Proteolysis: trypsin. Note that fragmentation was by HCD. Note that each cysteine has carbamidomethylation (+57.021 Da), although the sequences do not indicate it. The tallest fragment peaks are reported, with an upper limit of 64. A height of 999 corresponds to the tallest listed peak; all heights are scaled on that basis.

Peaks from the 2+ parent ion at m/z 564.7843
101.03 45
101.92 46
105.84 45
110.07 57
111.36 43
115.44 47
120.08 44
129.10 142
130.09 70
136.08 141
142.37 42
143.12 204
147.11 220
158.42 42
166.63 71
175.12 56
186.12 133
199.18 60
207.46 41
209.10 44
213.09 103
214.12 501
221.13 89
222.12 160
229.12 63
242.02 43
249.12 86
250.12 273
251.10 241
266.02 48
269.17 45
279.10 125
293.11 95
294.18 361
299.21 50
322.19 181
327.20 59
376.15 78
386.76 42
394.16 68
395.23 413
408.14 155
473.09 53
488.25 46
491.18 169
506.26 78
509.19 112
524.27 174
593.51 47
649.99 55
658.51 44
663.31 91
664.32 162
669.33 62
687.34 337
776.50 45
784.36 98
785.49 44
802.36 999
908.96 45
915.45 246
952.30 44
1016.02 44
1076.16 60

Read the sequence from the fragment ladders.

Precursor m/z 564.7843, charge 2+, neutral mass 1127.554 Da.

For the y series, read from the C-terminus and start from water plus a proton (19.018):
y1 147.11: +128.09 = K
y2 294.18: +147.07 = F
y3 395.23: +101.05 = T
y4 524.27: +129.04 = E
y5 687.34: +163.07 = Y
y6 802.36: +115.02 = D
y7 915.45: +113.09 = L/I
The whole peptide (MH+) lies 213.11 above the last y ion, matching a gap (could be G + R, or N + V, in either order)

The b ions, taken from the N-terminus, build up from a proton (1.007):
b1 101.03: +100.02 = G with the terminal +43.01
b2 214.12: +113.09 = L/I
b3 327.20: +113.08 = L/I

Matched to [Carbamyl]-GLIDYETFK, 1127.550 Da calc. The masses do not tell L from I, so that choice is not read from the ladders.

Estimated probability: 99%
Peak assignments:
802.36: y6
214.12: b2
395.23: y3
294.18: y2
687.34: y5
915.45: y7
251.10: internal-DY-28
147.11: y1
524.27: y4
408.14: internal-DYE
129.10: y1-18
136.08: Imm-Y
186.12: a2
279.10: internal-DY
509.19: internal-DYET
784.36: y6-18
293.11: internal-YE
221.13: internal-TF-28
249.12: internal-TF
506.26: y4-18
376.15: internal-YET-18
130.09: y1-17
394.16: internal-YET
229.12: internal-ID
669.33: y5-18
327.20: b3
299.21: a3
101.03: b1
120.08: Imm-F